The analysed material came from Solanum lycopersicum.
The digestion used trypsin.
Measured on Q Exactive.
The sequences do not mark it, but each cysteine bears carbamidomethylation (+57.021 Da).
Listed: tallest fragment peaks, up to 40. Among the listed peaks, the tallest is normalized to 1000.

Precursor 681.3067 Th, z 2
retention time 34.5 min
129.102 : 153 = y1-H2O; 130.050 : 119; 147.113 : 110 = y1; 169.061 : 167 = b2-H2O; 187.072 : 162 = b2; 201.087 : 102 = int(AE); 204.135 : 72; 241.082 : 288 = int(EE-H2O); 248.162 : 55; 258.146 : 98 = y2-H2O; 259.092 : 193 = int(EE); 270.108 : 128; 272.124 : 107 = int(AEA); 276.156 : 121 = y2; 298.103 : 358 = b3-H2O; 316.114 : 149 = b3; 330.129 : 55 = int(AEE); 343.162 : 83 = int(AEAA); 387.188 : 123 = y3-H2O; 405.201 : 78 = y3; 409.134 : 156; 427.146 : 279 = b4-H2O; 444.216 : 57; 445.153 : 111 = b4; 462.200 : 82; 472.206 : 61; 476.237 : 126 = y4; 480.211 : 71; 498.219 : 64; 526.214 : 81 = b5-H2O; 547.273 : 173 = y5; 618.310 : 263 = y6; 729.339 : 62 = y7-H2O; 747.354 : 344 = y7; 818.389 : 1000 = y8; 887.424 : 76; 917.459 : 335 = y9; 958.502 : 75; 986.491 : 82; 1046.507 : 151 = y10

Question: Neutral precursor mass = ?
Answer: Evaluating 2 × (m/z − 1.00728) gives 1360.599 Da.

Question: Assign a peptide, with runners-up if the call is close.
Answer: EGEEVAEAAAEEK
Conf.: 0.99

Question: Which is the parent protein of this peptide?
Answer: 40S ribosomal protein S8 (LOC101267653, A0A3Q7I9X4), residues 134 to 146.

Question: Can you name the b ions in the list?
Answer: b2, b3 and b4.